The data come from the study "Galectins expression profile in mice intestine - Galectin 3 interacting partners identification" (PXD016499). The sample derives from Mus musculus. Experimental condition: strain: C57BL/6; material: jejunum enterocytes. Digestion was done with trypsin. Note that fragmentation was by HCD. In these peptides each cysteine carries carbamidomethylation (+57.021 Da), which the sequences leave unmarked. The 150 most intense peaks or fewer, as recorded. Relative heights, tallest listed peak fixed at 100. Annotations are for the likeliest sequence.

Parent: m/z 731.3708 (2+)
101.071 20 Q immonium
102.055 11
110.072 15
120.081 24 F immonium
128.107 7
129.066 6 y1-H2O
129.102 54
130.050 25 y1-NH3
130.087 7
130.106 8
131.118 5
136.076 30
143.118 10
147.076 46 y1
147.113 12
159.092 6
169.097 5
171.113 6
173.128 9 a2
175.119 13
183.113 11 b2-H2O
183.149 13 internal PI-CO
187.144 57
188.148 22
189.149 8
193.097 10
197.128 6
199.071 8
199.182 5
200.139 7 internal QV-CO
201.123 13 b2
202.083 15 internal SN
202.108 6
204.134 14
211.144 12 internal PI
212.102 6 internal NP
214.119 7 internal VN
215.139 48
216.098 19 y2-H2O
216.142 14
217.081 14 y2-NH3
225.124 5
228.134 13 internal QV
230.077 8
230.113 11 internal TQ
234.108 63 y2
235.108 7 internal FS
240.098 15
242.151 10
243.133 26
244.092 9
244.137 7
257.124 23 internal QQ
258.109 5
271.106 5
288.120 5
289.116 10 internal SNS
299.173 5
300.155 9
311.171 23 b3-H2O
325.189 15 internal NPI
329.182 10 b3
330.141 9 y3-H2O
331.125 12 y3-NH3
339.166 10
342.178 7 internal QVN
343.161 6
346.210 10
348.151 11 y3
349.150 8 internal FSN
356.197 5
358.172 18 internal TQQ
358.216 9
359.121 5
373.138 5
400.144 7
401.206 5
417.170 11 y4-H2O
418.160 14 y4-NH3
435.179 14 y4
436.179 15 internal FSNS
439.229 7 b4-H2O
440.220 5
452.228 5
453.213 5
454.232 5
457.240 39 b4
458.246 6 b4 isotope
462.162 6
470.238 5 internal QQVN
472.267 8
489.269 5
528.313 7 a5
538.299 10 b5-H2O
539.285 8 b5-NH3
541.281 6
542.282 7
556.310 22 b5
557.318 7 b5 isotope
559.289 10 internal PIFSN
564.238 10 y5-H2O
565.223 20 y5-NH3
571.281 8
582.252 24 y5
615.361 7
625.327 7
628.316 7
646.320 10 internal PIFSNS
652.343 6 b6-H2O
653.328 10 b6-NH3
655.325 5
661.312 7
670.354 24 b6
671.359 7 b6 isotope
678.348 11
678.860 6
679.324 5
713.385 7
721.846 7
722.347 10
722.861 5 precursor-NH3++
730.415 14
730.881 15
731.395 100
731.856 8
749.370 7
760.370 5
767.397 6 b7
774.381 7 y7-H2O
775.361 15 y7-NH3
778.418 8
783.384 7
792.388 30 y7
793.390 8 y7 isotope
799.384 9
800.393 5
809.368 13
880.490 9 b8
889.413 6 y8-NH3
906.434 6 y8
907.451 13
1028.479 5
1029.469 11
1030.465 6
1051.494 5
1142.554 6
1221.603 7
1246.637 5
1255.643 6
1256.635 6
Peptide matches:
1. VTQQVNPIFSNSQ [almost certain, 99%]
Modified residues: none
Backbone bonds with an ion: 11 of 12
Source protein: GMP reductase 2 (Gmpr2, Q99L27)
Residues: 336-348
Order not fixed by the main ion series: V1-T2
Likely interfering peptide: LQGIEIPEGTDYK [z=2] - y1 147.113, b2 242.151, b3 299.173, y7 809.368, y9 1051.494, y11 1221.603